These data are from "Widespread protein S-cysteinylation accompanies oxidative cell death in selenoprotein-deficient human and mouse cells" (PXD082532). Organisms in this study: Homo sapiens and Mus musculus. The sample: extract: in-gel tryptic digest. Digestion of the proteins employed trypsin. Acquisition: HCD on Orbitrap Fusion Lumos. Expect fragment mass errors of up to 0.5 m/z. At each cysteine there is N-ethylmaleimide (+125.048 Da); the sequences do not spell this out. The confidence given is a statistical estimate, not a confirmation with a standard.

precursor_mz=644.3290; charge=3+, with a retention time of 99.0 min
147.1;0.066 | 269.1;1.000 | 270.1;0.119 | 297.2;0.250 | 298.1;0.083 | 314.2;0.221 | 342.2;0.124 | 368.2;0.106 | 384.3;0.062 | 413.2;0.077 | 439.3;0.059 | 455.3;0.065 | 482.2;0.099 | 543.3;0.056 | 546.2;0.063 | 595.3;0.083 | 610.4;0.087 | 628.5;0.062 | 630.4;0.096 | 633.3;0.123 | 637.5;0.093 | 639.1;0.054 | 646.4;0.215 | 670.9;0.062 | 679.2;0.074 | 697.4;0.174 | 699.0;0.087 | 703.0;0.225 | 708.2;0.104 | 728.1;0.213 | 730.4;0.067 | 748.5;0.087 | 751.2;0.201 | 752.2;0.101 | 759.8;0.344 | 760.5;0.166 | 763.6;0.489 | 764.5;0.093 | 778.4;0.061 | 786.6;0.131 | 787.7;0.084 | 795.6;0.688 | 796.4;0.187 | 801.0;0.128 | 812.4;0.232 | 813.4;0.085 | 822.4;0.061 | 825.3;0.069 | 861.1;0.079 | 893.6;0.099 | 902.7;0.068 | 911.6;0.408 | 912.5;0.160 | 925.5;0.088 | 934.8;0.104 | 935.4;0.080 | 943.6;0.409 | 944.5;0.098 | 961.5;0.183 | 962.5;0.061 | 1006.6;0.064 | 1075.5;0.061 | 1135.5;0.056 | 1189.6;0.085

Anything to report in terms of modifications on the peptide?
Reportable modification: yes; oxidation on M14.

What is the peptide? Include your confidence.
CLANLRPLLDSGTM[+15.9949]GTK (99%)

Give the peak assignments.
147.1	y1
314.2	a2
342.2	b2
413.2	b3
610.4	y6
637.5	y12-H2O²⁺
646.4	y12²⁺
697.4	y7
703.0	y13²⁺
759.8	y14²⁺
778.4	b6-H2O
786.6	y15-H2O²⁺
795.6	y15²⁺
812.4	y8
813.4	y8+i
893.6	b7
925.5	y9
1006.6	b8
1135.5	y11